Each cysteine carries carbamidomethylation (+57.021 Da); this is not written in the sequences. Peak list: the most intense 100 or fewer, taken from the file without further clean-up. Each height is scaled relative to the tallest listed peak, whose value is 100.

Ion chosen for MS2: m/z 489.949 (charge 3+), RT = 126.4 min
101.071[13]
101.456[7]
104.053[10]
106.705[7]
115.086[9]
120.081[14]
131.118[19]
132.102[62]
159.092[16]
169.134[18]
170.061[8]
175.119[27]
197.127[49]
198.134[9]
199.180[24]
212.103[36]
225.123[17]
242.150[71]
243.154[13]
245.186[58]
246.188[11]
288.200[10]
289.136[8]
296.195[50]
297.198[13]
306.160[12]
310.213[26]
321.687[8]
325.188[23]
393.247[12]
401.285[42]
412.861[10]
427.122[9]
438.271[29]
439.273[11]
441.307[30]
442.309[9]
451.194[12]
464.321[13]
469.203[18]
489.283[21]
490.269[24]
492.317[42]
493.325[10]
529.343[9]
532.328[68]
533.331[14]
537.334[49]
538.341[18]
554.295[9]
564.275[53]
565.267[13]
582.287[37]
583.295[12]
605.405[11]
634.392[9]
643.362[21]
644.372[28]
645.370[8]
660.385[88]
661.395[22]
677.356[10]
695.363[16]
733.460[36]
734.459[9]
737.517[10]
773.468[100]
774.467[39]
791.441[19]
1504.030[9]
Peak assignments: imm. Q = 101.07 | imm. M = 104.05 | y1 = 175.12 | y2 = 288.20 | int(PNL) = 325.19 | y3 = 401.29 | int(PNLL) = 438.27 | int(PNLL) M+1 = 439.27 | b5-H2O = 451.19 | b5 = 469.20 | y4 = 532.33 | y4 M+1 = 533.33 | a6 = 554.30 | b6-H2O = 564.28 | b6 = 582.29 | b6 M+1 = 583.30 | y5-NH3 = 643.36 | y5 = 660.39 | b7-H2O = 677.36 | b7 = 695.36 | y6 = 773.47 | y6 M+1 = 774.47
Leading candidate: EGAPNLLLQMLLR
Match confidence: confident
Elemental formula: C65H114N18O18S
Bonds covered: 8 of 12
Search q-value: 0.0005
Stretches of unproven order: E1-N5

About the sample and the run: The peptides result from digestion with trypsin. The spectra come from Orbitrap Exploris 480, and fragmentation was by HCD.